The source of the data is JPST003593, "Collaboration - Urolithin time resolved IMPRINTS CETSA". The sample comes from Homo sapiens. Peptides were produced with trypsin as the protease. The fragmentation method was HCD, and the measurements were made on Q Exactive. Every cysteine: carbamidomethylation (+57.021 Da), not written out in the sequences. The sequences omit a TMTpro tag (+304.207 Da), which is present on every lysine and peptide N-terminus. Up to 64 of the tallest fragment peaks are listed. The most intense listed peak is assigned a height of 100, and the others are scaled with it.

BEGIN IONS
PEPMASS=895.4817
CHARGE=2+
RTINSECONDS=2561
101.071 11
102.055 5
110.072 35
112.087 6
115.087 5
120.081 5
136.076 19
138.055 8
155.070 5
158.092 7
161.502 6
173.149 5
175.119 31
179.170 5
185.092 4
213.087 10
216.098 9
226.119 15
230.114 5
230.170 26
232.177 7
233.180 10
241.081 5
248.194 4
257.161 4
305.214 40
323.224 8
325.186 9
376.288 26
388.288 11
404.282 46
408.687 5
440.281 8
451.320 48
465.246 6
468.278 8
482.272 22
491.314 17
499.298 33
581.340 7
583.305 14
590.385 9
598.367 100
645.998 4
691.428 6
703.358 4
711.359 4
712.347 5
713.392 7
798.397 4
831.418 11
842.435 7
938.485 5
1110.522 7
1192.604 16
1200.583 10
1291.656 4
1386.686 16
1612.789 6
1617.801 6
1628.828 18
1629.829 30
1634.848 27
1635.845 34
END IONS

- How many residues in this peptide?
  13 residues long.

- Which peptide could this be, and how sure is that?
  1) VSVTQEEDVPQVR - almost certain

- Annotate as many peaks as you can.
  175.119,y1
499.298,y4
598.367,y5
713.392,y6
842.435,y7
1200.583,y10
1386.686,y12
404.282,b1
491.314,b2
590.385,b3
691.428,b4
1192.604,b8
158.092,y1-NH3
257.161,y2-NH3
482.272,y4-NH3
581.340,y5-NH3
376.288,a1
226.119,internal PQ
230.114,internal TQ
325.186,internal VPQ
101.071,immonium Q
102.055,immonium E
112.087,immonium R-NH3
305.214,cleaved tag

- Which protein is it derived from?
  Nuclear cap-binding protein subunit 1 (NCBP1, Q09161), residues 153 to 165.

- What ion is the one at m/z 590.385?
  The identity of the m/z 590.385 peak is b3: the first 3 residues (VSV), charge 1+.